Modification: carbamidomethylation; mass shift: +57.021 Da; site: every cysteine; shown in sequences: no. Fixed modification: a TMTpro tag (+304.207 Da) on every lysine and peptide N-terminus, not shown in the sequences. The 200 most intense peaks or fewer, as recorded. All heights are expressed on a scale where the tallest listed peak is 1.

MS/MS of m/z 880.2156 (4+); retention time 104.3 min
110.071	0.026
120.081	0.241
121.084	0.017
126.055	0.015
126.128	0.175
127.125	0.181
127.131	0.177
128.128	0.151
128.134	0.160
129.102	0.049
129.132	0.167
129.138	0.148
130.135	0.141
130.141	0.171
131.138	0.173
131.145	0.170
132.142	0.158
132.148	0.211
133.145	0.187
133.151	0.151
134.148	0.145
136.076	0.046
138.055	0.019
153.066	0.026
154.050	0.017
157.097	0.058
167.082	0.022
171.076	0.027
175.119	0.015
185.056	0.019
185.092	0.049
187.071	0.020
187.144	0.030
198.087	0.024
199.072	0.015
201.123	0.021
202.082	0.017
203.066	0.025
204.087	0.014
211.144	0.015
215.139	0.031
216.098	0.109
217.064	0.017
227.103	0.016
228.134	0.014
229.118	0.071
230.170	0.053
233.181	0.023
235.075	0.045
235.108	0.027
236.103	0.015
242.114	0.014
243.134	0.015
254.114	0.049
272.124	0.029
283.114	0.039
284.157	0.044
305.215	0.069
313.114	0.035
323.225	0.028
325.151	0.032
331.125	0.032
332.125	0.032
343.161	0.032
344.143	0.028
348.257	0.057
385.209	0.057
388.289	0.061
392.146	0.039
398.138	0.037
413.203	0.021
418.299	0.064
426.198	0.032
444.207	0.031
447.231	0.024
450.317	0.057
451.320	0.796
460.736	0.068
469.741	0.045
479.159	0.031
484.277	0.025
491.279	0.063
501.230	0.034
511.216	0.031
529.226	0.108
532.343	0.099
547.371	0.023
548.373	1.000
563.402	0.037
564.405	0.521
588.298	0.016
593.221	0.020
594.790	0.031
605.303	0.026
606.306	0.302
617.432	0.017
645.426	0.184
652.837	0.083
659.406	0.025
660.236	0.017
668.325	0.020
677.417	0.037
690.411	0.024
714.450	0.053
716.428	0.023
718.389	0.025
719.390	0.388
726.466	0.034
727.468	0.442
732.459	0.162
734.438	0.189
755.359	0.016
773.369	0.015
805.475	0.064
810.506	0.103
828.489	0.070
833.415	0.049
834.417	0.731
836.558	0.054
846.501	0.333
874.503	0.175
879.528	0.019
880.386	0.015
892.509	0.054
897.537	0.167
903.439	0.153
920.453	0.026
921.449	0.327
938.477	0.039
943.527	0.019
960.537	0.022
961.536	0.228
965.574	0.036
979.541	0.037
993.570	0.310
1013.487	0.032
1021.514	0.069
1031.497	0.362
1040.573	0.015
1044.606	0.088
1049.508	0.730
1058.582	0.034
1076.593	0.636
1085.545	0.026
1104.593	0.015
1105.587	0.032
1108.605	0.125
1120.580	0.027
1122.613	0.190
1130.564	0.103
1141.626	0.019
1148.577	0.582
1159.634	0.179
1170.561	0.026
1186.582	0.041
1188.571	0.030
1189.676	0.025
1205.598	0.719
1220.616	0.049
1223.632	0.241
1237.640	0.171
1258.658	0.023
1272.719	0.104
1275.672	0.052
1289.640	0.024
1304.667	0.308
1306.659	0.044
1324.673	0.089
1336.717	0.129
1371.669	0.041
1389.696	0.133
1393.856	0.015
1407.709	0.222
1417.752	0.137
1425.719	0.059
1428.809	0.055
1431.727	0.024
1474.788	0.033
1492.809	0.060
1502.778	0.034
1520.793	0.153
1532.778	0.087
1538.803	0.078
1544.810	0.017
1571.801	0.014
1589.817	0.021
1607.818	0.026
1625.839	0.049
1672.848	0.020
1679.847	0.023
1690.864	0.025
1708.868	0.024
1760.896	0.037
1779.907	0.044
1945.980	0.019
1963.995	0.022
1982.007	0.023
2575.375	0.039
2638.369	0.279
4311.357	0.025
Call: LNLSNFEDSTLSTATTLESIPSSAGEPK - very high
Chemical formula: C140[13C]14H251N33[15N]4O55 | Monoisotopic mass: 3516.8332 Da | Bond coverage: 21 of 27 | Neutral mass: 3516.833 Da | Order not fixed by the main ion series: T13-S19
Annotation:
451.320 → y1
548.373 → y2
677.417 → y3
734.438 → y4
805.475 → y5
892.509 → y6
979.541 → y7
1076.593 → y8
1189.676 → y9
418.299 → b1
532.343 → b2
645.426 → b3
732.459 → b4
846.501 → b5
993.570 → b6
1122.613 → b7
1237.640 → b8
1324.673 → b9
1425.719 → b10
1538.803 → b11
1625.839 → b12
659.406 → y3-H2O
716.428 → y4-H2O
874.503 → y6-H2O
961.536 → y7-H2O
1058.582 → y8-H2O
714.450 → b4-H2O
828.489 → b5-H2O
1104.593 → b7-H2O
1105.587 → b7-NH3
1220.616 → b8-NH3
1306.659 → b9-H2O
1407.709 → b10-H2O
1520.793 → b11-H2O
1607.818 → b12-H2O
1708.868 → b13-H2O
1779.907 → b14-H2O
1982.007 → b16-H2O
617.432 → a3
965.574 → a6
198.087 → int. SAG-H2O
216.098 → int. SAG
254.114 → int. PSS-H2O
272.124 → int. PSS
343.161 → int. PSSA
385.209 → int. SIPS
392.146 → int. FED
529.226 → int. PSSAGE
120.081 → F immonium
305.215 → cleaved tag
126.128 → reporter
127.125 → reporter
127.131 → reporter
128.128 → reporter
128.134 → reporter
129.132 → reporter
129.138 → reporter
130.135 → reporter
130.141 → reporter
131.138 → reporter
131.145 → reporter
132.142 → reporter
132.148 → reporter
133.145 → reporter
133.151 → reporter
134.148 → reporter
121.084 → F immonium 13C

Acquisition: Sample organism: Rattus norvegicus. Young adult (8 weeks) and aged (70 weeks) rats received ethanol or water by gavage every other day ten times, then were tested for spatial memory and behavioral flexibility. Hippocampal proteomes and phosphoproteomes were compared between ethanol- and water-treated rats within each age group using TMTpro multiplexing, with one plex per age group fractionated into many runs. Sample conditions: material: hippocampus; time: young adult (8 weeks old at start); tmt mix: ethanol gavage and water gavage rats; fraction: 1. The digest was prepared with trypsin. Acquisition instrument: Q Exactive HF.